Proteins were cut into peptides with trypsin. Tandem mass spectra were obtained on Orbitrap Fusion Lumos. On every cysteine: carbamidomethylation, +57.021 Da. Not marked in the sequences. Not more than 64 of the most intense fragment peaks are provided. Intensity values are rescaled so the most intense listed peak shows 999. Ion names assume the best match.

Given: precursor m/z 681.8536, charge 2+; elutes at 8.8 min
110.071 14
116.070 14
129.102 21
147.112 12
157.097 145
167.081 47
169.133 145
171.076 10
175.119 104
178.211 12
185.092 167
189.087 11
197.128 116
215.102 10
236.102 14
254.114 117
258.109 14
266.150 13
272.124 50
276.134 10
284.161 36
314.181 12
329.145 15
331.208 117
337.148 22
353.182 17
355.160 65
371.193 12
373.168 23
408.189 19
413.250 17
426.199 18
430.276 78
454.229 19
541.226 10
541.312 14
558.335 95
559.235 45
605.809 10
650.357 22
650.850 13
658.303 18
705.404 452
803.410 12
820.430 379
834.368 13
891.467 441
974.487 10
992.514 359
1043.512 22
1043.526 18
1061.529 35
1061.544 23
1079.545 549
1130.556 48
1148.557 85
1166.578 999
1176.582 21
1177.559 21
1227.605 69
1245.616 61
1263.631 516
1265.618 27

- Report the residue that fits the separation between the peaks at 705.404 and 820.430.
  The difference is 115.026, which corresponds to aspartate (D), residue mass 115.027.

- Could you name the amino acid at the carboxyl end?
  Residue: arginine (R).

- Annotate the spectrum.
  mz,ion
175.119,y1 +R
331.208,y3 +GV
430.276,y4 +V
558.335,y5 +Q
705.404,y6 +F
820.430,y7 +D
891.467,y8 +A
992.514,y9 +T
1079.545,y10 +S
1166.578,y11 +S
1263.631,y12 +P
197.128,b2 +VP
284.161,b3 +S
371.193,b4 +S
658.303,b7 +TAD
314.181,y3-NH3
413.250,y4-NH3
541.312,y5-NH3
803.410,y7-NH3
1061.544,y10-H2O
1245.616,y12-H2O
266.150,b3-H2O
353.182,b4-H2O
454.229,b5-H2O
169.133,a2
129.102,VG-CO internal
157.097,VG internal
167.081,PS-H2O internal
171.076,ST-H2O internal
185.092,PS internal
189.087,ST internal
254.114,PSS-H2O internal
272.124,PSS internal
276.134,FQ internal
373.168,PSST internal
559.235,PSSTAD internal

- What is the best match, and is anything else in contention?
  VPSSTADFQVGVR
Est. probability: 99%

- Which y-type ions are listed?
  y1, y3, y4, y5, y6, y7, y8, y9, y10, y11 and y12.

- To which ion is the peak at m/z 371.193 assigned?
  Ion: b4. m/z: 371.193. Corresponds to the first 4 residues (VPSS), charge 1+.

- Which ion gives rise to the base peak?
  mz=1166.578; ion=y11; description=the last 11 residues (SSTADFQVGVR), charge 1+